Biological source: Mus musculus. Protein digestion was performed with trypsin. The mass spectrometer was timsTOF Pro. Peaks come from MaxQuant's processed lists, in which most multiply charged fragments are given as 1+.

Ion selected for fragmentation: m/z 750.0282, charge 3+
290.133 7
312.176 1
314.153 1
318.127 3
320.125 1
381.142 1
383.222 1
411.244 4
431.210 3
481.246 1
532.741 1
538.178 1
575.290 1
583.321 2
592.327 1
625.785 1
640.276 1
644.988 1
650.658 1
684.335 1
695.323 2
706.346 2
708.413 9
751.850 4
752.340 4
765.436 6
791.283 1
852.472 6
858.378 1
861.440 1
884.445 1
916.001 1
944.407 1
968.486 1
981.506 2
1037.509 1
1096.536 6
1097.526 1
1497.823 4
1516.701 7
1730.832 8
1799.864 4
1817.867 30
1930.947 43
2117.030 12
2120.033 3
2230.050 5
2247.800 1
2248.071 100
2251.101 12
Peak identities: 312.176: y2; 411.244: y3; 708.413: y6; 765.436: y7; 383.222: y7^2+; 852.472: y8; 981.506: y9; 1096.536: y10; 1516.701: y13; 1730.832: y14; 1817.867: y15; 1930.947: y16; 2117.030: y17; 706.346: y17^3+; 318.127: b2; 431.210: b3; 1799.864: y15-H2O; 290.133: a2; 2248.071: precursor
Possible sequences:
* MWISK(+86.04)QEYDESGPSIVHR (confidence 0.90)
Mods: hydroxyisobutyrylation on K5; Theoretical neutral mass: 2247.0630 Da; Precursor error: -0.1 ppm; Bonds covered: 12 of 17